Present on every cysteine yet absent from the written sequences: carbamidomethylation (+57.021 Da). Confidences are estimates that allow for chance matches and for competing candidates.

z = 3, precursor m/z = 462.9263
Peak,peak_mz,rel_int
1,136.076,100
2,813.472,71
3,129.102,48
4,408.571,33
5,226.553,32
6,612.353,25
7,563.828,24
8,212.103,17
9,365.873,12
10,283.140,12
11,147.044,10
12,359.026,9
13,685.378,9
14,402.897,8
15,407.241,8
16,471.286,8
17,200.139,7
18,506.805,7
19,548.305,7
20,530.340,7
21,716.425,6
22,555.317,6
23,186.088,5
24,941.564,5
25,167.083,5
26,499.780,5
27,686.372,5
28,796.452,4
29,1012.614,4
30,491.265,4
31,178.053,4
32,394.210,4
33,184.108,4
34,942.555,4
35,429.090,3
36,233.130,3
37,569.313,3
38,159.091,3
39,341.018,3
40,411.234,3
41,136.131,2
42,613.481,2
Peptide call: YPNAKPWQVRK
Confidence in the match: 99%
Modified residues: none
Formula: C65H99N19O15
Calculated mass: 1385.7568 Da
Precursor error: +0.2 ppm
Intensity explained: 75%
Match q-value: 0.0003
Protein's organism: Fervidobacterium changbaicum
Fragment annotation:
ion	m/z
y1-H2O	129.102
immonium Y	136.076
immonium W	159.091
PN-CO internal	184.108
NA internal	186.088
AK internal	200.139
PN internal	212.103
a2	233.130
PNA internal	283.140
y6^2	407.241
y10^3	408.571
PNAK internal	411.234
y7^2	471.286
y8^2	506.805
y4	530.340
y9-NH3^2	555.317
y9^2	563.828
y10^2	612.353
y5	716.425
y6-NH3	796.452
y6	813.472
y7	941.564

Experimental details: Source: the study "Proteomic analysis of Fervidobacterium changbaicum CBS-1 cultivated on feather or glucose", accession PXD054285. The origin of the sample is Fervidobacterium changbaicum. Comparative shotgun proteomics of the thermophilic bacterium Fervidobacterium changbaicum CBS-1 grown anaerobically on chicken feather or glucose as sole carbon source. Cellular proteome and exoproteome were analysed to find enzymes involved in feather keratin degradation. Conditions of this sample: strain: CBS-1; genome: CP026721. Protease used: trypsin. The measurements were made on Orbitrap Exploris 480.